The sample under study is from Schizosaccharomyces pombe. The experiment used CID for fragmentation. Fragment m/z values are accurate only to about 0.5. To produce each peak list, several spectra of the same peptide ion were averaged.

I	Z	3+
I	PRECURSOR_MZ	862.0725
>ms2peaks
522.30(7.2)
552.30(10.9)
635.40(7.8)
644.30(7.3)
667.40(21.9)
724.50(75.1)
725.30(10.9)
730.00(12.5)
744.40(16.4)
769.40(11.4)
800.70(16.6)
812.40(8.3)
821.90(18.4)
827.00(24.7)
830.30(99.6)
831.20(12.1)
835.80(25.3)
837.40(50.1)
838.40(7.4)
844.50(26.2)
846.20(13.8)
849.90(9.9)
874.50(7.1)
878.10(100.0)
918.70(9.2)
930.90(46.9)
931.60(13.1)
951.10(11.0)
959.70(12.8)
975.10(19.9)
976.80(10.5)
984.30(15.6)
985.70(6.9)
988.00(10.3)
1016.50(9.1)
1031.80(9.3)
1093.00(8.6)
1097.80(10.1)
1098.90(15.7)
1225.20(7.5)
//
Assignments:
y4: 552.30
y6 +GD: 724.50
y7 +L: 837.40
y8 +F: 984.30
y15 2+: 878.10
y17 2+ +GY: 988.00
y18 2+ +G: 1016.50
b7: 830.30
b13 2+: 744.40
b15 2+ +LF: 874.50
b16 2+ +L: 930.90
b19 2+ +GDY: 1098.90
b7-H2O: 812.40
y5 or b6: 667.40
y16 2+ or b17 2+: 959.70
b7 13C: 831.20
y7 13C: 838.40
Potential peptides:
1. LFEYGGYPPDANYLFLGDYVDR (high, 90%)
Mods: none; Formula: C123H166N26O36; Intensity explained: 64%; From protein: Serine/threonine-protein phosphatase PP1-2 (sds21, P23880); Location: 71-92